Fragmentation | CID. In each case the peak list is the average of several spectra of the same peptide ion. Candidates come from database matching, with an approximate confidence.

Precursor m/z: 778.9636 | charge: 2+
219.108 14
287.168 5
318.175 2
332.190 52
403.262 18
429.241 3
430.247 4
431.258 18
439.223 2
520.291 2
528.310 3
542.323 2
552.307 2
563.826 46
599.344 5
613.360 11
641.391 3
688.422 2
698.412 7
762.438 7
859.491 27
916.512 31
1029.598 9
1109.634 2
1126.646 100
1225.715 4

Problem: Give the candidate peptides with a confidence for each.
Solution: FALVPLGPPLLTYR, probability 99%

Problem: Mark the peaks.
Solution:
439.22 y3
552.31 y4
762.44 y6
859.49 y7
430.25 y7++
916.51 y8
1029.60 y9
1126.65 y10
563.83 y10++
1225.72 y11
613.36 y11++
219.11 b2
332.19 b3
431.26 b4
528.31 b5
641.39 b6
698.41 b7
403.26 a4

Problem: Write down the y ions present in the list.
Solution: y3, y4, y6, y7, y8, y9, y10 and y11.

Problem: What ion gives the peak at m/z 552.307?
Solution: That peak, m/z 552.307, is y4: the last 4 residues (LTYR), charge 1+.

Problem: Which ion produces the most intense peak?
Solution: m/z 1126.646 = y10; the last 10 residues (PLGPPLLTYR), charge 1+.

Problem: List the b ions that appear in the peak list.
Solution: b2, b3, b4, b5, b6 and b7.